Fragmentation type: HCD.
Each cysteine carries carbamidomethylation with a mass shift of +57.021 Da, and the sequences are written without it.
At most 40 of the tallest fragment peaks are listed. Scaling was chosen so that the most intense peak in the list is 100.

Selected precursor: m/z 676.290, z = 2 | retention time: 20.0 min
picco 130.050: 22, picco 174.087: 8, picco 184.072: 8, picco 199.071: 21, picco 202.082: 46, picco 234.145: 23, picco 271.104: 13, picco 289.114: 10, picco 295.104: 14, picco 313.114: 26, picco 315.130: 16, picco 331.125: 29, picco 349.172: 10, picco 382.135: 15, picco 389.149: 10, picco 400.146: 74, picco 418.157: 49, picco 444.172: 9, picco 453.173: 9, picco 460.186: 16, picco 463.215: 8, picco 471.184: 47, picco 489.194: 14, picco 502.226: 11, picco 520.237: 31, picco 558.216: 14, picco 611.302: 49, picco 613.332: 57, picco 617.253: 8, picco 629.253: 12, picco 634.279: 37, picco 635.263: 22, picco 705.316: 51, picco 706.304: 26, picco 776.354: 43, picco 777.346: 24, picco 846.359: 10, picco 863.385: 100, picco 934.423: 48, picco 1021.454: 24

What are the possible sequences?
[Acetyl]-SSNSASAANGNDSK - confident

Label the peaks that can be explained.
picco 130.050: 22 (b(1)), picco 174.087: 8 (internal-SN-CO), picco 184.072: 8 (internal-SN-H2O), picco 199.071: 21 (b(2)-H2O), picco 202.082: 46 (internal-SN), picco 234.145: 23 (y(2)), picco 271.104: 13 (internal-SNS-H2O), picco 289.114: 10 (internal-SNS), picco 295.104: 14 (unassigned), picco 313.114: 26 (b(3)-H2O), picco 315.130: 16 (unassigned), picco 331.125: 29 (b(3)), picco 349.172: 10 (y(3)), picco 382.135: 15 (unassigned), picco 389.149: 10 (unassigned), picco 400.146: 74 (b(4)-H2O), picco 418.157: 49 (b(4)), picco 444.172: 9 (unassigned), picco 453.173: 9 (unassigned), picco 460.186: 16 (unassigned), picco 463.215: 8 (y(4)), picco 471.184: 47 (b(5)-H2O), picco 489.194: 14 (b(5)), picco 502.226: 11 (y(5)-H2O), picco 520.237: 31 (y(5)), picco 558.216: 14 (b(6)-H2O), picco 611.302: 49 (unassigned), picco 613.332: 57 (unassigned), picco 617.253: 8 (y(6)-NH3), picco 629.253: 12 (b(7)-H2O), picco 634.279: 37 (y(6)), picco 635.263: 22 (unassigned), picco 705.316: 51 (y(7)), picco 706.304: 26 (unassigned), picco 776.354: 43 (y(8)), picco 777.346: 24 (unassigned), picco 846.359: 10 (y(9)-NH3), picco 863.385: 100 (y(9)), picco 934.423: 48 (y(10)), picco 1021.454: 24 (y(11))